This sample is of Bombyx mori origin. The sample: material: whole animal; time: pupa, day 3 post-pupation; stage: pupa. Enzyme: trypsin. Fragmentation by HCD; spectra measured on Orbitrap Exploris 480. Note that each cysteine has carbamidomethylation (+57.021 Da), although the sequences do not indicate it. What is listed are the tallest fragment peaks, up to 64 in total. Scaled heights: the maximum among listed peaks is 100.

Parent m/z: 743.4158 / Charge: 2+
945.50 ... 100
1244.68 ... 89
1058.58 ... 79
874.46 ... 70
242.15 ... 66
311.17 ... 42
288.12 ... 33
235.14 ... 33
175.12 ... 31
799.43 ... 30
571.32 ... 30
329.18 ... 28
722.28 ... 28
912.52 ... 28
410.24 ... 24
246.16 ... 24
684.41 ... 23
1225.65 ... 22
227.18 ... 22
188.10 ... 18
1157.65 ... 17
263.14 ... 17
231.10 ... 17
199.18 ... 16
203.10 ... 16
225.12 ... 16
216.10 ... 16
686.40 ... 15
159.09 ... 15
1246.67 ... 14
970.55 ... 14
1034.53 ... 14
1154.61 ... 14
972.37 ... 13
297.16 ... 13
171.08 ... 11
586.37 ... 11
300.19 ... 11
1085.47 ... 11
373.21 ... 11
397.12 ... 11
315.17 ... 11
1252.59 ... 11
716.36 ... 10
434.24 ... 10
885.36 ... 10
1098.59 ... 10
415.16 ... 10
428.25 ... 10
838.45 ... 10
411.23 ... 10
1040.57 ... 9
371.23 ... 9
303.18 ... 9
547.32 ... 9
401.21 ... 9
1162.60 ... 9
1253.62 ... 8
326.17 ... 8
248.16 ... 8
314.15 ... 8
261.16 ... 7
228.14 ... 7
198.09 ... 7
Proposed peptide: IQSVLAMGGNLVQR 0.99
Formula: C63H112N20O19S | Explained intensity: 52% | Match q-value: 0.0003 | Neutral mass: 1484.817 Da | Residues the ladder does not order: I1-Q2, M7-G8, G9-V12
Annotated peaks: y1 (175.12), internal-QS-CO (188.10), internal-QS-H2O (198.09), internal-QS (216.10), b2-NH3 (225.12), internal-NL (228.14), b2 (242.15), internal-QSV-H2O (297.16), internal-SVL (300.19), y2 (303.18), b3-H2O (311.17), internal-QSV (315.17), b3 (329.18), internal-SVLA (371.23), b4-H2O (410.24), b4 (428.25), y6 (686.40), y8 (874.46), y9 (945.50), y10 (1058.58), y11 (1157.65), y12 (1244.68)
Probably co-isolated: YVANQLDLPLDAR, charge 2, m/z 744.39; its peaks: y2 (246.16), b2 (263.14), y5 (571.32), y7 (799.43), y8 (912.52), y9 (1040.57), y11 (1225.65)